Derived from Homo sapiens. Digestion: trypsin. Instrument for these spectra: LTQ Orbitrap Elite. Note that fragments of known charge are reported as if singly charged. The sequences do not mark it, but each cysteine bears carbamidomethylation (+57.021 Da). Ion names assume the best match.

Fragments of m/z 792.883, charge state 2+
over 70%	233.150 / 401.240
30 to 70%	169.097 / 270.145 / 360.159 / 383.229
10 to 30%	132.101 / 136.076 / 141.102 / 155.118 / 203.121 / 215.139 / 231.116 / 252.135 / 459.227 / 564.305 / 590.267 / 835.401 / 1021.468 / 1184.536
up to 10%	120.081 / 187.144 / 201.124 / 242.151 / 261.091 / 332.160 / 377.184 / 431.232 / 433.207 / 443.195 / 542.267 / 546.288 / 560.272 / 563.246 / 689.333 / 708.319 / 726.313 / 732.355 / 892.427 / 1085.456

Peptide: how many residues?
14 residues.

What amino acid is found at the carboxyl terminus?
Leucine or isoleucine, symbol L/I.

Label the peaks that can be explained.
  132.101 y1 +L
  233.150 y2 +T
  401.240 y4 +PA
  564.305 y5 +Y
  231.116 b2 +VM
  360.159 b3 +E
  459.227 b4 +V
  560.272 b5 +T
  835.401 b7 +FQ
  892.427 b8 +G
  1021.468 b9 +E
  1184.536 b10 +Y
  215.139 y2-18
  383.229 y4-18
  546.288 y5-18
  732.355 y7-18
  542.267 b5-18
  689.333 b6-18
  203.121 a2
  332.160 a3
  431.232 a4
  141.102 int(PA-28)
  169.097 int(PA)
  201.124 int(VT)
  252.135 int(PAT-18)
  261.091 int(ME)
  270.145 int(PAT)
  377.184 int(TFQ)
  433.207 int(YPAT)
  120.081 imm(F)
  136.076 imm(Y)

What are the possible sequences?
VMEVTFQGEYPATL (99%)

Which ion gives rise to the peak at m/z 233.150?
Ion: y2. m/z: 233.150. Corresponds to the last 2 residues (TL), charge 1+.

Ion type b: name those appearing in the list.
b2, b3, b4, b5, b7, b8, b9 and b10.

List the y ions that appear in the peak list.
y1, y2, y4 and y5.